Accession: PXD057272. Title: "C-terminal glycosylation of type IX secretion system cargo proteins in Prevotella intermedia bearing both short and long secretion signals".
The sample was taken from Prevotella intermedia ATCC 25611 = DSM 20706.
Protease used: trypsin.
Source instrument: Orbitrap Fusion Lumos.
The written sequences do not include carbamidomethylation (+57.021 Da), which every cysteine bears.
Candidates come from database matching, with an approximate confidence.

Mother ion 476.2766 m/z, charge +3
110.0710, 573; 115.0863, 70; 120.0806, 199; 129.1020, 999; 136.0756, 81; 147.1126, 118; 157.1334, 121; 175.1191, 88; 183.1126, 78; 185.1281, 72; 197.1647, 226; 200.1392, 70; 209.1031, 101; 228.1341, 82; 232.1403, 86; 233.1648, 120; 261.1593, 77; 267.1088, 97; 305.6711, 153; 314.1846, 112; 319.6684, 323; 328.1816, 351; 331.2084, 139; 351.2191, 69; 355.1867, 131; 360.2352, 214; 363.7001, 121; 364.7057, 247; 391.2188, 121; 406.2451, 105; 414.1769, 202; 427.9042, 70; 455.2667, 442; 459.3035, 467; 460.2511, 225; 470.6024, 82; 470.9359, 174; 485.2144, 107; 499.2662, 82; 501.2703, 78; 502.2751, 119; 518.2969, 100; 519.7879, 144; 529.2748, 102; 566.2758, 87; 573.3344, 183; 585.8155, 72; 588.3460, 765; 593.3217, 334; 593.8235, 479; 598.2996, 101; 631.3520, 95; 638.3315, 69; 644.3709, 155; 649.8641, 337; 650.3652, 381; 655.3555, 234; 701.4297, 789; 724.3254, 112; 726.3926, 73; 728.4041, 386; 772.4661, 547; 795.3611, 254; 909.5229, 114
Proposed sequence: KIFEHALEVGRK
Assignment confidence: 0.99
Runners-up: none close
Formula: C65H107N19O17
Error: -0.9 ppm
Intensity explained: 71%
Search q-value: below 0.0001
Annotation: 147.1126 (y1), 360.2352 (y3), 459.3035 (y4), 588.3460 (y5), 701.4297 (y6), 351.2191 (y6^2), 772.4661 (y7), 909.5229 (y8), 455.2667 (y8^2), 519.7879 (y9^2), 593.3217 (y10^2), 649.8641 (y11^2), 518.2969 (b4), 655.3555 (b5), 328.1816 (b5^2), 726.3926 (b6), 363.7001 (b6^2), 129.1020 (y1-18), 501.2703 (b4-17), 638.3315 (b5-17), 319.6684 (b5-17^2), 355.1867 (b6-17^2), 470.6024 (parent-17^3), 157.1334 (int AL-28), 185.1281 (int AL), 209.1031 (int HA), 233.1648 (int IF-28), 261.1593 (int IF), 267.1088 (int EH), 414.1769 (int FEH), 485.2144 (int FEHA), 110.0710 (imm(H)), 120.0806 (imm(F)), 593.8235 (y10^2 isotope), 650.3652 (y11^2 isotope)